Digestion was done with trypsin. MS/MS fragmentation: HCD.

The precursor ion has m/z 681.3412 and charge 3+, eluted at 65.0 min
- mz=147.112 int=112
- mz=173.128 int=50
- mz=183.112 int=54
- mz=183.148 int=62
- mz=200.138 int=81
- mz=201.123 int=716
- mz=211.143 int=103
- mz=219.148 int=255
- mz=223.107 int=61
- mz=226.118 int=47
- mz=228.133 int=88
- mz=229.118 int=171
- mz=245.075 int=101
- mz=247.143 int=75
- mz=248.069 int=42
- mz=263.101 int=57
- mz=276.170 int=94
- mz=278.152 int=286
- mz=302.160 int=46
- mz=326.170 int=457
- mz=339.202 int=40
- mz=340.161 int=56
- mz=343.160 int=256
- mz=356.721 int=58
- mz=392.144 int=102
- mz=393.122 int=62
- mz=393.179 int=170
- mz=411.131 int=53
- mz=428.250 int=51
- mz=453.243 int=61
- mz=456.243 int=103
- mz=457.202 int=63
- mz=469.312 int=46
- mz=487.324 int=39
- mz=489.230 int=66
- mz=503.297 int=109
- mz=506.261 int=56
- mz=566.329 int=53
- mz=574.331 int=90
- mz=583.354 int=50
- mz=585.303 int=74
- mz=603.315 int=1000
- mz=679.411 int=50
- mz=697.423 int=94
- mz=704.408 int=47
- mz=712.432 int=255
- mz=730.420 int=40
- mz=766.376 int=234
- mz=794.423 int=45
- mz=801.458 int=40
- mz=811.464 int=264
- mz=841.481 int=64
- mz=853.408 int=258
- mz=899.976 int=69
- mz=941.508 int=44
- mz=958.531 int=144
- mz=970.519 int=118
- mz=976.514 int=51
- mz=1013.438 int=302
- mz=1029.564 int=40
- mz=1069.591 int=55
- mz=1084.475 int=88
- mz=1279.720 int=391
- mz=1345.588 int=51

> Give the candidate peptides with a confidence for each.
DLNIKINFAC[Carbamidomethyl]SYPLDMK (prob. 0.99)

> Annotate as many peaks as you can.
147.11,y1+
183.15,internal PL-CO
200.14,internal LN-CO
201.12,a2+
211.14,internal PL
228.13,internal LN
229.12,b2+
248.07,internal C[Carbamidomethyl]S
278.15,y2+
302.16,y5++
326.17,internal PLD
343.16,b3+
393.12,internal C[Carbamidomethyl]SY-H2O
393.18,y3+
411.13,internal C[Carbamidomethyl]SY
428.25,a4+
456.24,b4+
469.31,internal LNIK
489.23,internal YPLD
503.30,internal KINF
506.26,y4+
566.33,b5-H2O+
585.30,y5-H2O+
603.32,y5+
679.41,b6-H2O+
697.42,b6+
766.38,y6+
811.46,b7+
853.41,y7+
941.51,b8-NH3+
958.53,b8+
1013.44,y8+
1029.56,b9+
1084.48,y9+
1345.59,y11+

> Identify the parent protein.
Uromodulin (UMOD, P07911), residues 416 to 432.